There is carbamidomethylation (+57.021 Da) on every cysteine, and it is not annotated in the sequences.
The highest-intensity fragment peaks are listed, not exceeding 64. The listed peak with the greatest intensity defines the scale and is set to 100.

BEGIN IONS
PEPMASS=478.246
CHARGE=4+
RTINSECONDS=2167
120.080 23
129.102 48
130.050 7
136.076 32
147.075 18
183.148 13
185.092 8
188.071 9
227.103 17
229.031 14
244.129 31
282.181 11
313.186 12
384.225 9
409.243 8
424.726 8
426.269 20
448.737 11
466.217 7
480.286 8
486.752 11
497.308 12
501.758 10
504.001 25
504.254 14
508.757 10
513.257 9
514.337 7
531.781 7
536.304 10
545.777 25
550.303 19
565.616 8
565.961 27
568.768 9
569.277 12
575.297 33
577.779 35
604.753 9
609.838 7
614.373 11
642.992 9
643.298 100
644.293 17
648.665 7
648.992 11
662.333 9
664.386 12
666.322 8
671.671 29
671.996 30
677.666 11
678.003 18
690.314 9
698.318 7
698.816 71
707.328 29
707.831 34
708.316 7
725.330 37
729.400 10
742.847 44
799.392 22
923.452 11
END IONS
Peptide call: KSPLAQMEEERREHVA, 90%
Molecular formula: C79H132N26O27S | Calculated monoisotopic mass: 1908.9476 Da | Matched intensity: 39% | Cleavages seen: 8 of 15 | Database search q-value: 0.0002 | From protein: Septin-7 (SEPTIN7, Q16181) | Measured neutral mass: 1908.955 Da
Identified fragments: 643.298 -> y10^2+, 698.816 -> y11-NH3^2+, 742.847 -> y12^2+, 577.779 -> y9^2+, 707.831 -> y11^2+ M+1, 707.328 -> y11^2+, 799.392 -> y13^2+, 426.269 -> b4, 504.254 -> y8-H2O^2+, 313.186 -> b3, 497.308 -> b5, 448.737 -> y7^2+, 282.181 -> internal-PLA, 513.257 -> y8^2+, 568.768 -> y9-H2O^2+, 409.243 -> b4-NH3, 565.616 -> y14^3+, 698.318 -> y11-H2O^2+

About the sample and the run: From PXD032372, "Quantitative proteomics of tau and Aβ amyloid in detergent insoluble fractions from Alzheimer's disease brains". The specimen is from Homo sapiens. Sample conditions: material: frontal cortex; clinical group: Alzheimer's disease. Digestion of the proteins employed Lys-N. The measurements used Orbitrap Eclipse as the mass spectrometer and HCD for fragmentation.